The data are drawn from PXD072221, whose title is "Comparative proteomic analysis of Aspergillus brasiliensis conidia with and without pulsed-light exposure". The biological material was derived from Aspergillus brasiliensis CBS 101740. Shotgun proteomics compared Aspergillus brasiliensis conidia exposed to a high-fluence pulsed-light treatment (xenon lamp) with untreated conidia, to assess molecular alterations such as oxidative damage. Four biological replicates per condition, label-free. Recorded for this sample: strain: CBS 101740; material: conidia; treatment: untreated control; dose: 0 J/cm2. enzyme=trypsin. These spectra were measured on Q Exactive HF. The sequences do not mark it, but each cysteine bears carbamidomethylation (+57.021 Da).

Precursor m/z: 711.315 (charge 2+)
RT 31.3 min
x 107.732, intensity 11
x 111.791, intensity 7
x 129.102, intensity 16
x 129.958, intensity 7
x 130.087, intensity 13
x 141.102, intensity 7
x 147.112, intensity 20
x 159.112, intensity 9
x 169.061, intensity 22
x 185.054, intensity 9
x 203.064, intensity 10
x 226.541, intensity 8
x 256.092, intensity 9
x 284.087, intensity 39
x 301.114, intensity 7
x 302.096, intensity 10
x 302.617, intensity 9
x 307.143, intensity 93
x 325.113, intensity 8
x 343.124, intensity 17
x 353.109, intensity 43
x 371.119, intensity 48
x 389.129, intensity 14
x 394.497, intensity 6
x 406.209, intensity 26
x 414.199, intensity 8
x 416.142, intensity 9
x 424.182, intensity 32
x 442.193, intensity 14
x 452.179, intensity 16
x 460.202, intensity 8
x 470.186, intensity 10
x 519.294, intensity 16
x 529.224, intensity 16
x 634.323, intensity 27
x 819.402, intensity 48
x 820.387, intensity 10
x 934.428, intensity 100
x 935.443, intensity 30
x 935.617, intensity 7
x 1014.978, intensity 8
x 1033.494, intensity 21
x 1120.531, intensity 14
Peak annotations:
mz,ion
147.112,y1
307.143,y2
406.209,y3
519.294,y4
634.323,y5
819.402,y7
934.428,y8
1033.494,y9
1120.531,y10
302.096,b3
389.129,b4
129.102,y1-H2O
130.087,y1-NH3
169.061,b2-H2O
284.087,b3-H2O
371.119,b4-H2O
470.186,b5-H2O
185.054,internal DS-H2O
203.064,internal DS
301.114,internal DGQ
414.199,internal GQDL
416.142,internal DGQD
Sequence: EGDSVDGQDLVCK, near certain, 99%
Explained intensity: 67% | Backbone bonds with an ion: 9 of 12 | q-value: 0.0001 | Taxon: Aspergillus brasiliensis | Precursor neutral mass: 1420.615 Da | Stretches of unproven order: E1-D3, G7-Q8